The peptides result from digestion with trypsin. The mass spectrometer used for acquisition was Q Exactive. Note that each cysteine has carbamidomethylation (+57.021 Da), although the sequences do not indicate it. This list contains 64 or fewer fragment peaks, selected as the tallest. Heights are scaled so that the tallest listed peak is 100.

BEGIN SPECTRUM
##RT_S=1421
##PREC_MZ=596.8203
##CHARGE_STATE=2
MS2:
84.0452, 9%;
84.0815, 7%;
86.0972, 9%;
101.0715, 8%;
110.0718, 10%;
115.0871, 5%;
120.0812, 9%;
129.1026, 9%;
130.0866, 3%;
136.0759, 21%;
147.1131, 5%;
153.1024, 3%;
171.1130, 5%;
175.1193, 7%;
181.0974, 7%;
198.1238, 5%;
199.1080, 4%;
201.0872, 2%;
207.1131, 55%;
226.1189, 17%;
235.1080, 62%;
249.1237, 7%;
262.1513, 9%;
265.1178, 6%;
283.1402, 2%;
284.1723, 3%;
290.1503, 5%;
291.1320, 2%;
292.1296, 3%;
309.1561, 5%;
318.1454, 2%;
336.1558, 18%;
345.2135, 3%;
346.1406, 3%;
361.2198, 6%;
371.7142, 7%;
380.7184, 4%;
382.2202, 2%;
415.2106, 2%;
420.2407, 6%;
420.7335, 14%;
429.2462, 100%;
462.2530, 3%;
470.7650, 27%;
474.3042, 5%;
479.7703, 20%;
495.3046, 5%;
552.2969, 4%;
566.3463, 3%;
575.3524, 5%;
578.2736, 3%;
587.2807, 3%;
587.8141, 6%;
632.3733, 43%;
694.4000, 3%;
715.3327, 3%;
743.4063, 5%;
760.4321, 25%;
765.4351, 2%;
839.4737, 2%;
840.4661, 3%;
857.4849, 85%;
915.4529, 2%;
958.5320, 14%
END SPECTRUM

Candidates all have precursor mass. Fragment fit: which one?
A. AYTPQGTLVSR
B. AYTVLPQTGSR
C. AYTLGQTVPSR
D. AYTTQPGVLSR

Option A. In terms of matched b and y ions, the counts are 14 for A, 8 for B, 8 for C and 9 for D.

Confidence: secure, 99%
Fragment ions:
| m/z | ion |
|---|---|
| 84.0452 | Q-NH3 immonium |
| 86.0972 | L/I immonium |
| 101.0715 | Q immonium |
| 136.0759 | Y immonium |
| 171.1130 | internal-TP-CO |
| 175.1193 | y1 |
| 181.0974 | internal-TP-H2O |
| 198.1238 | internal-PQ-CO |
| 199.1080 | internal-TP |
| 207.1131 | a2 |
| 226.1189 | internal-PQ |
| 235.1080 | b2 |
| 262.1513 | y2 |
| 265.1178 | internal-YT |
| 283.1402 | internal-PQG |
| 318.1454 | b3-H2O |
| 336.1558 | b3 |
| 361.2198 | y3 |
| 371.7142 | y7-H2O 2+ |
| 380.7184 | y7 2+ |
| 420.2407 | y8-H2O 2+ |
| 420.7335 | y8-NH3 2+ |
| 429.2462 | y8 2+ |
| 470.7650 | y9-H2O 2+ |
| 474.3042 | y4 |
| 479.7703 | y9 2+ |
| 552.2969 | y10-H2O 2+ |
| 575.3524 | y5 |
| 587.8141 | prec-H2O 2+ |
| 632.3733 | y6 |
| 743.4063 | y7-NH3 |
| 760.4321 | y7 |
| 839.4737 | y8-H2O |
| 840.4661 | y8-NH3 |
| 857.4849 | y8 |
| 958.5320 | y9 |
Probable co-eluting peptide: RGPAIAQAFDTEGKPTK, 3+, precursor 596.32. Ions: y1 147.1131, y3 345.2135, b4 382.2202, b5 495.3046, b6 566.3463, b7 694.4000, b8 765.4351